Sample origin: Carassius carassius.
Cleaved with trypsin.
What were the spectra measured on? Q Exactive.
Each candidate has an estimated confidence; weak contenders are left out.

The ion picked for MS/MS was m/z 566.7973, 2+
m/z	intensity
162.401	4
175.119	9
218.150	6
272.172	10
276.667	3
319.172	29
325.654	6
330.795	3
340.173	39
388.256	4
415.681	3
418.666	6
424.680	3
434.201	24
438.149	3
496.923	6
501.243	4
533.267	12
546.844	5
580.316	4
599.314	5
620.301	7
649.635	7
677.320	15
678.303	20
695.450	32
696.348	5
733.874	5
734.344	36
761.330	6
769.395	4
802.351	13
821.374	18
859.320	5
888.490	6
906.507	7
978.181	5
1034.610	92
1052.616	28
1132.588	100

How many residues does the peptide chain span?
It contains 11 residues.

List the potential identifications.
RGGS(ph)PPLGLAK
Probability correct: 99%

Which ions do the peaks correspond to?
218.150 y2 | 340.173 b4-H3PO4 | 388.256 y4 | 438.149 b4 | 695.450 y7 | 802.351 b8 | 888.490 b10-H3PO4 | 1132.588 precursor

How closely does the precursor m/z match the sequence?
Taking 566.7974 as the calculated m/z, the error equals -0.1 ppm.

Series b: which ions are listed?
b4 and b8.